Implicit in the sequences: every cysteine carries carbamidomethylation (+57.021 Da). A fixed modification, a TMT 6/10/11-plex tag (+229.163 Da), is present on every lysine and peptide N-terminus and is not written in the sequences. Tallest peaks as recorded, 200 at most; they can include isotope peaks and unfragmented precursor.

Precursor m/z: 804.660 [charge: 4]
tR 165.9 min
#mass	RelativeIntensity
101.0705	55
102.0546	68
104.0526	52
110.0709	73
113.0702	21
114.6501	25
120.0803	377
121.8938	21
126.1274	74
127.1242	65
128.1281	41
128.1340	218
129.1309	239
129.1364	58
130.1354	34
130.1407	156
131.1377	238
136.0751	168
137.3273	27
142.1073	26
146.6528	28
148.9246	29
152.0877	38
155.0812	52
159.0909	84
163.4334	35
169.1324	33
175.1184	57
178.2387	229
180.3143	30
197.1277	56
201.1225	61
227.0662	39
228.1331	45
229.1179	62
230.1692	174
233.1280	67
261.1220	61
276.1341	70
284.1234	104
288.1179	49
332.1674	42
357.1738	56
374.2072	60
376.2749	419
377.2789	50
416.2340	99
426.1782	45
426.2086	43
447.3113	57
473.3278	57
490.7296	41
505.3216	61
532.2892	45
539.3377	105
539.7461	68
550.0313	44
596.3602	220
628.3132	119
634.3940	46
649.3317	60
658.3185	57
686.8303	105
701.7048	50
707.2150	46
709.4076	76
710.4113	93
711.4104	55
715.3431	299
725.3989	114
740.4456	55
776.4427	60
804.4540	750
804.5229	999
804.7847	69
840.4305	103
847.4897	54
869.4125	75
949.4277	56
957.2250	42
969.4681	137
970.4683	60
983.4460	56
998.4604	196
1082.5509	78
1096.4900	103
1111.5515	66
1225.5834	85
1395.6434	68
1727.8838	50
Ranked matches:
1. GEPDSPGELNFPYLFQLLEDEGYK - 99%
Modifications: only the fixed ones
Formula: C143[13C]8H221N29[15N]2O46
Calculated mass: 3214.6116 Da
Intensity explained: 52%
Cleavages seen: 14 of 23
Source protein: Hydroxypyruvate isomerase (putative) (HYI, A0ABI8AF89)
Protein's organism: Felis catus
Labelled peaks: imm. Q 101.07 | imm. E 102.05 | imm. F 120.08 | reporter ion 126.13 | reporter ion 127.12 | reporter ion 128.13 | reporter ion 128.13 | reporter ion 129.13 | reporter ion 129.14 | reporter ion 130.14 | reporter ion 130.14 | reporter ion 131.14 | imm. Y 136.08 | internal-PG 155.08 | internal-LN 228.13 | intact tag 230.17 | internal-PY-CO 233.13 | internal-PY 261.12 | internal-FQ 276.13 | internal-PGE 284.12 | internal-ELN 357.17 | internal-PYL 374.21 | y1 376.27 | y1 isotope 377.28 | b2 416.23 | y2 539.34 | y3 596.36 | b4 628.31 | internal-PYLFQ 649.33 | internal-PGELNF 658.32 | b5 715.34 | y4 725.40 | y5 840.43 | b7 869.41 | y6 969.47 | a8 970.47 | b8 998.46 | y7 1082.55 | b9 1111.55 | b10 1225.58

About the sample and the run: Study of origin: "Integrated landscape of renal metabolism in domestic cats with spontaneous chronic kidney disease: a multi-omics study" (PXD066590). organism=Felis catus. Experimental condition: material: kidney cortex. Enzymatic digestion was performed using trypsin. MS/MS acquired on Orbitrap Fusion Lumos.